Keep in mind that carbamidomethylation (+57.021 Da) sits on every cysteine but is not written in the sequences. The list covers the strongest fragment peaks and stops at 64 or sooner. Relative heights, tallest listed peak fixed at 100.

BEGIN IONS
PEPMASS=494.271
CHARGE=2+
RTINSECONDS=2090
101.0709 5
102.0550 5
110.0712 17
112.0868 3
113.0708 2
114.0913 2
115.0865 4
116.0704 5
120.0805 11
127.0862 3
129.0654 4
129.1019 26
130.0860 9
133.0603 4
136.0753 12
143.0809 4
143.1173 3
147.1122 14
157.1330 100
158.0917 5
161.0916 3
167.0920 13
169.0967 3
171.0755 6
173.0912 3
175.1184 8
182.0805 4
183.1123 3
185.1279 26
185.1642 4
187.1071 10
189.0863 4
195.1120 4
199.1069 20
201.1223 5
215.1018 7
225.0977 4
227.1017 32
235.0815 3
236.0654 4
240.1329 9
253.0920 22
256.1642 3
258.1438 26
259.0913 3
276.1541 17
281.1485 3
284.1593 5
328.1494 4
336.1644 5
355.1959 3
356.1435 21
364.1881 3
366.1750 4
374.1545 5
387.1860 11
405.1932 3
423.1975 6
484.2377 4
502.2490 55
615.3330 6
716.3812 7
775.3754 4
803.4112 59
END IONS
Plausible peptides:
* AISTLPEEK (confidence 0.99)
Modified residues: none
Molecular formula: C43H74N10O16
Matched intensity: 68%
Backbone bonds with an ion: 7 of 8
Protein: BMA-RAN-3, isoform c (Bma-ran-3, A0A1I9G6L6)
Location: 167-175
Observed mass: 986.527 Da
Peak identities:
m/z 157.13: a2
m/z 803.41: y7
m/z 502.25: y4
m/z 227.10: PE internal
m/z 258.14: y2-H2O
m/z 185.13: b2
m/z 129.10: y1-H2O
m/z 356.14: PEE internal
m/z 199.11: PE-CO internal
m/z 276.15: y2
m/z 147.11: y1
m/z 387.19: y3-H2O
m/z 130.09: y1-NH3
m/z 716.38: y6
m/z 615.33: y5
m/z 171.08: ST-H2O internal
m/z 102.06: imm E
m/z 201.12: IS internal
m/z 484.24: y4-H2O
m/z 189.09: ST internal
m/z 183.11: IS-H2O internal
m/z 405.19: y3
m/z 355.20: b4-H2O
m/z 259.09: EE internal
m/z 161.09: ST-CO internal

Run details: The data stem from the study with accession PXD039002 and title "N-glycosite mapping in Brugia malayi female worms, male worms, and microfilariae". The sample is from Brugia malayi. The sample: material: microfilariae; time: microfilariae; treatment: PNGase F deglycosylation in 18O water; extract: total tryptic peptides (no enrichment). enzyme=trypsin. Setup: Q Exactive, HCD.